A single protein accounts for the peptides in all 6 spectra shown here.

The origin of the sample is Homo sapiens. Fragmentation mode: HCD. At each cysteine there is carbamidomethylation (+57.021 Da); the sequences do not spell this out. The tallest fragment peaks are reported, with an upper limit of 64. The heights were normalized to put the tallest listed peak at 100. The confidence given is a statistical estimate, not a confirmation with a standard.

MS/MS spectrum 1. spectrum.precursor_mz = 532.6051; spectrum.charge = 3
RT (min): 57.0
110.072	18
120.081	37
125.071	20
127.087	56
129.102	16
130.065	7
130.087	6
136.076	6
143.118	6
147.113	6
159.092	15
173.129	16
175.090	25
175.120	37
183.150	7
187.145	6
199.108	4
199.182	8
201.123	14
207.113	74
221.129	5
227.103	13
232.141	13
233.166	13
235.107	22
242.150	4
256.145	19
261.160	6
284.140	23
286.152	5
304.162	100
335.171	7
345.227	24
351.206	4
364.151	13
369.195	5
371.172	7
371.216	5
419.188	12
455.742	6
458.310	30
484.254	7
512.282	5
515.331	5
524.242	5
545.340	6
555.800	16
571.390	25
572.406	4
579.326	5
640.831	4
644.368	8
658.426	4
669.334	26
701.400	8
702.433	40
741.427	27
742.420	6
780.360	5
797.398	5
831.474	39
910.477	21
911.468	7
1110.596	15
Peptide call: AMPWSLLQHIDER
Assignment confidence: 99%
Assignments: y1 (175.12) | y2 (304.16) | y3 (419.19) | y5 (669.33) | y5++ (335.17) | y6 (797.40) | y7 (910.48) | y7++ (455.74) | y8++ (512.28) | y9 (1110.60) | y9++ (555.80) | y2-H2O (286.15) | y6-NH3 (780.36) | a2 (175.09) | internal PWS (371.17) | internal PWSL (484.25) | Imm-H (110.07) | Imm-W (159.09)

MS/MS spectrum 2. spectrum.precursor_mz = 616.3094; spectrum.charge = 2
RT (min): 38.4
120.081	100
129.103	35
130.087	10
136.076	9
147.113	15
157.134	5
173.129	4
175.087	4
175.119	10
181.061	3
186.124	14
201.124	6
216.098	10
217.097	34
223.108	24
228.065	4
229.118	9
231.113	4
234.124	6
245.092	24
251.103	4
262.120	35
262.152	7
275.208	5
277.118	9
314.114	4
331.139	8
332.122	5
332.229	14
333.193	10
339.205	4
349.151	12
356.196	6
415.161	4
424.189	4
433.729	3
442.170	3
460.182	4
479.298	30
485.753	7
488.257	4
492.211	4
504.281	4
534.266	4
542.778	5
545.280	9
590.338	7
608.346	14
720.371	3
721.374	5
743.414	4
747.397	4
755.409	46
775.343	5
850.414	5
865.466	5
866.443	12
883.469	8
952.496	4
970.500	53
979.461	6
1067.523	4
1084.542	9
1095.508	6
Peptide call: FNSQFEFGKK
Assignment confidence: 99%
Assignments: y1 (147.11) | y2 (275.21) | y3 (332.23) | y4 (479.30) | y5 (608.35) | y6 (755.41) | y7 (883.47) | y8 (970.50) | y8++ (485.75) | y9 (1084.54) | y9++ (542.78) | b2 (262.12) | b3 (349.15) | y1-H2O (129.10) | y1-NH3 (130.09) | y7-NH3 (866.44) | y8-H2O (952.50) | y9-NH3 (1067.52) | y9-NH3++ (534.27) | b2-NH3 (245.09) | b3-H2O (331.14) | b3-NH3 (332.12) | b4-NH3 (460.18) | a2 (234.12) | internal GK (186.12) | internal SQ (216.10) | internal FE (277.12) | internal FGK (333.19) | internal FEF (424.19) | internal SQFE (492.21) | Imm-F (120.08)

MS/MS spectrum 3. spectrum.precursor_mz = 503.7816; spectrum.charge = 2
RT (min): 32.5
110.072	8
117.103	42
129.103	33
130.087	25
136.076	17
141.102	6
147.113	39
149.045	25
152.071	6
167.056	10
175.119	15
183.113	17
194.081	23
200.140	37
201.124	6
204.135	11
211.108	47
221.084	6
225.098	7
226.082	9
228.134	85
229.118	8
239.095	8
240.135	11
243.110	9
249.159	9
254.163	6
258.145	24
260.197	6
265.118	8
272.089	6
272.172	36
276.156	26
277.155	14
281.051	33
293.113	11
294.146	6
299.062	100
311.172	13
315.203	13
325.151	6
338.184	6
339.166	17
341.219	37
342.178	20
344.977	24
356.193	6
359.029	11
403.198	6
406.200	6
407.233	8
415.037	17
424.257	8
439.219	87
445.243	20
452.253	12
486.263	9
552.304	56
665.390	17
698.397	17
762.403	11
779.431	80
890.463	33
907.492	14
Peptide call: VQNIIYEK
Assignment confidence: 99%
Assignments: y1 (147.11) | y2 (276.16) | y3 (439.22) | y4 (552.30) | y5 (665.39) | y6 (779.43) | y7 (907.49) | b2 (228.13) | b3 (342.18) | y1-H2O (129.10) | y1-NH3 (130.09) | y2-H2O (258.15) | y6-NH3 (762.40) | y7-NH3 (890.46) | y7-H2O++ (445.24) | b2-NH3 (211.11) | b3-NH3 (325.15) | a2 (200.14) | internal QN (243.11) | internal IY-CO (249.16) | internal YE-CO (265.12) | internal IY (277.16) | internal YE (293.11) | internal NII (341.22) | internal QNI (356.19) | internal IYE (406.20) | Imm-Y (136.08)

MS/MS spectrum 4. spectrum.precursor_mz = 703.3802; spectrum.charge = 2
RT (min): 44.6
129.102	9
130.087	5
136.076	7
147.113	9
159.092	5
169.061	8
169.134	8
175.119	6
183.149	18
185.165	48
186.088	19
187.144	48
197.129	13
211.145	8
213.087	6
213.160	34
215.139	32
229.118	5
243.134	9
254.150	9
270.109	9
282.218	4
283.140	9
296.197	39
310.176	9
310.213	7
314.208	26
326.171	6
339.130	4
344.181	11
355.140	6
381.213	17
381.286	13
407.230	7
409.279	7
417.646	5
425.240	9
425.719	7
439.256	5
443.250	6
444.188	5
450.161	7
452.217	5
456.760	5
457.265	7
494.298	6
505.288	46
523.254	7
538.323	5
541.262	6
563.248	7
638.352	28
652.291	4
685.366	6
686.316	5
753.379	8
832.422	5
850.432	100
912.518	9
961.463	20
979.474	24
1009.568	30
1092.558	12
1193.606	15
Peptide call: VLTIEPDGSIAYK
Assignment confidence: 99%
Assignments: y1 (147.11) | y2 (310.18) | y3 (381.21) | y4 (494.30) | y6 (638.35) | y7 (753.38) | y8 (850.43) | y8++ (425.72) | y9 (979.47) | y10 (1092.56) | y11 (1193.61) | b2 (213.16) | b3 (314.21) | y1-H2O (129.10) | y1-NH3 (130.09) | y8-H2O (832.42) | y9-H2O (961.46) | b3-H2O (296.20) | b4-H2O (409.28) | b5-H2O (538.32) | a2 (185.17) | internal LT-CO (187.14) | internal LT-H2O (197.13) | internal PD (213.09) | internal LT (215.14) | internal IE (243.13) | internal PDG (270.11) | internal TIE-H2O (326.17) | internal TIE (344.18) | internal LTIE (457.27) | internal PDGSIA (541.26) | Imm-Y (136.08)

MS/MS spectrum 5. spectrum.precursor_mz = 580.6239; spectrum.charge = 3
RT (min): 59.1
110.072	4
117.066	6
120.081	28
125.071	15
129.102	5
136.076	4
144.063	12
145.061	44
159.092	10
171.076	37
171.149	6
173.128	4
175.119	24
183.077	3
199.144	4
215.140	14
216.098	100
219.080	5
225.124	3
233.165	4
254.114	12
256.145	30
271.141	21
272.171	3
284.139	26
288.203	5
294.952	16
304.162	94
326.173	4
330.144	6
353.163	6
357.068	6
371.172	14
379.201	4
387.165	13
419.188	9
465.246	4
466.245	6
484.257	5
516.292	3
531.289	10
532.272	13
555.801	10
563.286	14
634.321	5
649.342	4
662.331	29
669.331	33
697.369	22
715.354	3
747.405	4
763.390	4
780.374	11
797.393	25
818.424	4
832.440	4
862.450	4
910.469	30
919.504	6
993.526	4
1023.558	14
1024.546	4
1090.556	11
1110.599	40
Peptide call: SGAMPWSLLQHIDER
Assignment confidence: 99%
Assignments: y1 (175.12) | y2 (304.16) | y3 (419.19) | y4 (532.27) | y5 (669.33) | y6 (797.39) | y7 (910.47) | y8 (1023.56) | y9 (1110.60) | y9++ (555.80) | y11++ (697.37) | b2 (145.06) | b3 (216.10) | y6-NH3 (780.37) | a2 (117.07) | internal PW-CO (256.15) | internal PW (284.14) | internal PWS-H2O (353.16) | internal PWS (371.17) | internal PWSL (484.26) | Imm-H (110.07) | Imm-W (159.09)

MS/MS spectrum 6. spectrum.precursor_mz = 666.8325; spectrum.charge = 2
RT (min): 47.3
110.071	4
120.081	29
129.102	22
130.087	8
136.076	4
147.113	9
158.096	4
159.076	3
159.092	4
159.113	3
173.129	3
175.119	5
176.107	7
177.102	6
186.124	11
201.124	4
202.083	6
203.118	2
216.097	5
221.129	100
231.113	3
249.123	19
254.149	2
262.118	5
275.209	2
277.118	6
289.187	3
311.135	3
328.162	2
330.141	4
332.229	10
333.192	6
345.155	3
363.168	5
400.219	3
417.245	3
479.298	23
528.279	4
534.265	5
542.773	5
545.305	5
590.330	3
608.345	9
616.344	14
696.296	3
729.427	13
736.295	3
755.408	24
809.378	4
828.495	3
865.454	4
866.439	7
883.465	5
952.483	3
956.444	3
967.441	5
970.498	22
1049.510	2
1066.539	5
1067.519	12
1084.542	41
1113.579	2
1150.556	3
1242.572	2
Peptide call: TFNSQFEFGKK
Assignment confidence: 99%
Assignments: y1 (147.11) | y2 (275.21) | y3 (332.23) | y4 (479.30) | y5 (608.35) | y6 (755.41) | y7 (883.47) | y8 (970.50) | y9 (1084.54) | y9++ (542.77) | b2 (249.12) | b3 (363.17) | y1-H2O (129.10) | y1-NH3 (130.09) | y5-H2O (590.33) | y7-H2O (865.45) | y7-NH3 (866.44) | y8-H2O (952.48) | y9-H2O (1066.54) | y9-NH3 (1067.52) | y9-NH3++ (534.27) | b2-H2O (231.11) | b3-H2O (345.16) | a2 (221.13) | internal GK (186.12) | internal NS (202.08) | internal SQ (216.10) | internal FN (262.12) | internal FE (277.12) | internal NSQ (330.14) | internal FGK (333.19) | Imm-F (120.08)

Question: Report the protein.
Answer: Growth/differentiation factor 9 (GDF9, O60383).

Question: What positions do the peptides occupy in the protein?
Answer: SGAMPWSLLQHIDER (42-56), AMPWSLLQHIDER (44-56), TFNSQFEFGKK (198-208), FNSQFEFGKK (199-208), VQNIIYEK (402-409), VLTIEPDGSIAYK (429-441).

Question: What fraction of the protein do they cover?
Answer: Together they cover 47 out of 454 residues (10%).